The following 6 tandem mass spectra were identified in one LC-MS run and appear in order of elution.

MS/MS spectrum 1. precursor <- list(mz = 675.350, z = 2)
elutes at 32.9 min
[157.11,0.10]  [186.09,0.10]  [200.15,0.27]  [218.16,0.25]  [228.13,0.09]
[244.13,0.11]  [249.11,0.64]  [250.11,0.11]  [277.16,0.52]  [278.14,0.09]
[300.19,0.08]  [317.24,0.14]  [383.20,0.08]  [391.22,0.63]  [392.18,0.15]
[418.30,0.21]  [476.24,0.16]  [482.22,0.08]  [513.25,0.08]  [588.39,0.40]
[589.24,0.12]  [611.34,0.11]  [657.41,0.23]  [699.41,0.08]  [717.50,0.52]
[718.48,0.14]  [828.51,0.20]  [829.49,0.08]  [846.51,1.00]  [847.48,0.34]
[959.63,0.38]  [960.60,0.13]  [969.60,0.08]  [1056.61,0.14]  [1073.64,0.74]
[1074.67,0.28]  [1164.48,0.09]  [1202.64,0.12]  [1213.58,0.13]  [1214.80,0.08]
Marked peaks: {"y2": 218.16, "y3": 317.24, "y4": 418.30, "y6": 588.39, "y7": 717.50, "y8": 846.51, "y9": 959.63, "y10": 1073.64, "y11": 1202.64, "b2": 277.16, "b3": 391.22, "y2-H2O": 200.15, "y3-NH3": 300.19, "y5-H2O": 513.25, "y7-H2O": 699.41, "y8-H2O": 828.51, "y10-NH3": 1056.61, "a2": 249.11, "a4": 476.24, "b3 13C": 392.18, "y6 13C": 589.24, "y7 13C": 718.48, "y8 13C": 847.48, "y9 13C": 960.60, "y10 13C": 1074.67}
Leading candidate: FENIEEGLTVAK
Confidence: 0.99
Cleavages seen: 9 of 11

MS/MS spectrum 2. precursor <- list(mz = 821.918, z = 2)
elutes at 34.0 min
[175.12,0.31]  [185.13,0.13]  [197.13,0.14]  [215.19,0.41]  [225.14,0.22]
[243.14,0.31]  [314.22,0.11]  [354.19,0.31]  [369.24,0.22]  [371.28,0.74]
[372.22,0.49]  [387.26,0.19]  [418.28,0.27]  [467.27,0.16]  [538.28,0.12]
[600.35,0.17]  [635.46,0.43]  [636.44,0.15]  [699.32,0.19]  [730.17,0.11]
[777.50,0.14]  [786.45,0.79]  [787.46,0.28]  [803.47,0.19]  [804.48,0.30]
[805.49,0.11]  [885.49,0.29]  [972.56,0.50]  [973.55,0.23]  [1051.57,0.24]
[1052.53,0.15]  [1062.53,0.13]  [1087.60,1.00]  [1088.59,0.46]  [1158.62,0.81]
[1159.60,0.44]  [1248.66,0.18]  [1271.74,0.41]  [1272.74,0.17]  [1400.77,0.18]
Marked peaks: {"y1": 175.12, "y3": 371.28, "y5": 600.35, "y6": 699.32, "y7": 786.45, "y8": 885.49, "y9": 972.56, "y10": 1087.60, "y11": 1158.62, "y12": 1271.74, "y13": 1400.77, "b2": 243.14, "b2-H2O": 225.14, "b3-H2O": 354.19, "b4-H2O": 467.27, "b5-H2O": 538.28, "a2": 215.19, "y7 13C": 787.46, "y9 13C": 973.55, "y10 13C": 1088.59, "y11 13C": 1159.60, "y12 13C": 1272.74}
Leading candidate: ELELADSVSVNDPVR
Confidence: 0.99
Cleavages seen: 11 of 14

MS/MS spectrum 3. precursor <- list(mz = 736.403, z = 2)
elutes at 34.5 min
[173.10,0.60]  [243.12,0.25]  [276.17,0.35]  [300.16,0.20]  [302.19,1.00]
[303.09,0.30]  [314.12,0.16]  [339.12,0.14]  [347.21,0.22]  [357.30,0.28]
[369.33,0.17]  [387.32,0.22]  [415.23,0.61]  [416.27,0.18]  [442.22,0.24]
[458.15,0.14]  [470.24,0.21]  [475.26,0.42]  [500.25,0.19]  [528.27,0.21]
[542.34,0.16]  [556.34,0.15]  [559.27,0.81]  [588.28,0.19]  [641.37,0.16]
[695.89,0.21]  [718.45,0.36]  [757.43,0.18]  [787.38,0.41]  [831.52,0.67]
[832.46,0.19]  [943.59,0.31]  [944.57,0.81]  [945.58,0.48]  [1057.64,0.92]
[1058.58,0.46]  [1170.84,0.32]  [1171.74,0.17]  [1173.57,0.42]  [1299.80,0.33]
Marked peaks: {"y2": 276.17, "y3": 347.21, "y4": 475.26, "y5": 588.28, "y7": 831.52, "y8": 944.57, "y9": 1057.64, "y10": 1170.84, "y11": 1299.80, "b2": 173.10, "b3": 302.19, "b4": 415.23, "b5": 528.27, "b6": 641.37, "a4": 387.32, "a5": 500.25, "y7 13C": 832.46, "y8 13C": 945.58, "y9 13C": 1058.58, "y10 13C": 1171.74}
Leading candidate: TAEIIINEIQAEK
Confidence: 0.99
Cleavages seen: 9 of 12

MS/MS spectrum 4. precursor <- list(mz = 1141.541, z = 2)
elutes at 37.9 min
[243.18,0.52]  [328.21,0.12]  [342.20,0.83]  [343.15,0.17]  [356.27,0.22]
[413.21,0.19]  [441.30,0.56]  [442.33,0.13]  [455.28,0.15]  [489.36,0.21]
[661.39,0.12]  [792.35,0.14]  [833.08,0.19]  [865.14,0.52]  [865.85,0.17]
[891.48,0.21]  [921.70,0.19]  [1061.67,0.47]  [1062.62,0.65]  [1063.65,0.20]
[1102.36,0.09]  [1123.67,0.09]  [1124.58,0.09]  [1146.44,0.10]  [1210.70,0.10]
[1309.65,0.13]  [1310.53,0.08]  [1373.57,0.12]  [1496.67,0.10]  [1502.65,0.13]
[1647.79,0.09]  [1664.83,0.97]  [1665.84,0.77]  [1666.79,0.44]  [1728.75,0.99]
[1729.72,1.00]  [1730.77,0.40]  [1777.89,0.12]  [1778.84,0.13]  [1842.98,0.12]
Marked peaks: {"y4": 489.36, "y6": 661.39, "y7": 792.35, "y11": 1210.70, "y12": 1373.57, "y13": 1502.65, "y15": 1728.75, "y15(2+)": 865.14, "y16(2+)": 921.70, "b2": 243.18, "b3": 342.20, "b4": 441.30, "a4": 413.21, "y8 or b8-H2O": 891.48, "b4 13C": 442.33, "y15 13C": 1729.72}
Leading candidate: LEVVIPEEYM(+15.99)GDVMGDINSR
Confidence: 0.99
Cleavages seen: 10 of 19

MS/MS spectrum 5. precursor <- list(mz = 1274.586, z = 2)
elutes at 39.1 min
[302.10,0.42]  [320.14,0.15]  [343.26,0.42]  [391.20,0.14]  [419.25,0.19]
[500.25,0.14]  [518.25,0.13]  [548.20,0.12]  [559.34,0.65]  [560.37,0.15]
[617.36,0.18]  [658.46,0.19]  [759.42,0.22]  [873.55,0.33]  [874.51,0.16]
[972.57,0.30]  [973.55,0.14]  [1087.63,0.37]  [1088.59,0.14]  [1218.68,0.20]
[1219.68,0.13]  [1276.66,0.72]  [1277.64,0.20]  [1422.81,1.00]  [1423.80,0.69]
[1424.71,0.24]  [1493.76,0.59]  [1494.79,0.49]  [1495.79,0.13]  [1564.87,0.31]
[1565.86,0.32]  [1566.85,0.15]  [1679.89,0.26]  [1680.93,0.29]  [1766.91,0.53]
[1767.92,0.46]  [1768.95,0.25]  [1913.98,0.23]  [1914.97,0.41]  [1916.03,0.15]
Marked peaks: {"y3": 343.26, "y5": 559.34, "y6": 658.46, "y7": 759.42, "y8": 873.55, "y9": 972.57, "y10": 1087.63, "y11": 1218.68, "y13": 1422.81, "y14": 1493.76, "y15": 1564.87, "y16": 1679.89, "y17": 1766.91, "y18": 1913.98, "b3": 320.14, "b4": 419.25, "b3-H2O": 302.10, "b6-H2O": 617.36, "a4": 391.20, "y5 13C": 560.37, "y8 13C": 874.51, "y9 13C": 973.55, "y10 13C": 1088.59, "y11 13C": 1219.68, "y13 13C": 1423.80, "y14 13C": 1494.79, "y15 13C": 1565.86, "y16 13C": 1680.93, "y17 13C": 1767.92}
Leading candidate: STMVSEFSDAAFGMDVNTVSEPVK
Confidence: 0.99
Cleavages seen: 16 of 23

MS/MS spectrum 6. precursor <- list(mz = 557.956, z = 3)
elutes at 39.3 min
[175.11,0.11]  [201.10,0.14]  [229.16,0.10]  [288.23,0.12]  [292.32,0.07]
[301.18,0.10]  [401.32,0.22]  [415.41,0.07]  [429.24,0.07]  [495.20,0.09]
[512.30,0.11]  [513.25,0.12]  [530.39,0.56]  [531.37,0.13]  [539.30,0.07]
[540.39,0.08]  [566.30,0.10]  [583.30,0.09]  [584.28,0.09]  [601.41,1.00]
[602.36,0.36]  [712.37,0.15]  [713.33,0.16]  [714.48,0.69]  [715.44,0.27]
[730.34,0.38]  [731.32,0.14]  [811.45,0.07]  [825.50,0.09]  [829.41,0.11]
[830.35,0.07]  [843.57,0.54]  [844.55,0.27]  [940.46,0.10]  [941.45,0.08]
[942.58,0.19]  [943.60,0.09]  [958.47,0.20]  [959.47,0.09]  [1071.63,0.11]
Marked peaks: {"y1": 175.11, "y2": 288.23, "y3": 401.32, "y3(2+)": 201.10, "y4": 530.39, "y5": 601.41, "y5(2+)": 301.18, "y6": 714.48, "y7": 843.57, "b7": 829.41, "b7(2+)": 415.41, "b8": 958.47, "b9": 1071.63, "y4-H2O": 512.30, "y4-NH3": 513.25, "y5-H2O": 583.30, "y5-H2O(2+)": 292.32, "y7-H2O": 825.50, "b7-H2O": 811.45, "b8-H2O": 940.46, "a6": 730.34, "y4 13C": 531.37, "b7 13C": 830.35, "y7 13C": 844.55, "b8 13C": 959.47}
Leading candidate: LEDDERAELAEILR
Confidence: 0.98
Cleavages seen: 7 of 13

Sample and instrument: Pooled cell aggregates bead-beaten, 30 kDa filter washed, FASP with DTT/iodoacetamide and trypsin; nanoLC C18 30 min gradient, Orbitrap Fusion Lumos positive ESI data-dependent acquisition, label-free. Conditions of this sample: organism: enrichment culture (Acetobacterium wieringae and Comamonas sp.); material: cells; medium: H2/bicarbonate minimal medium; treatment: no isoprene; time: 10 days. The protease used was trypsin. Recorded with HCD fragmentation (instrument: Orbitrap Fusion Lumos). Fragment m/z values are accurate only to about 0.5.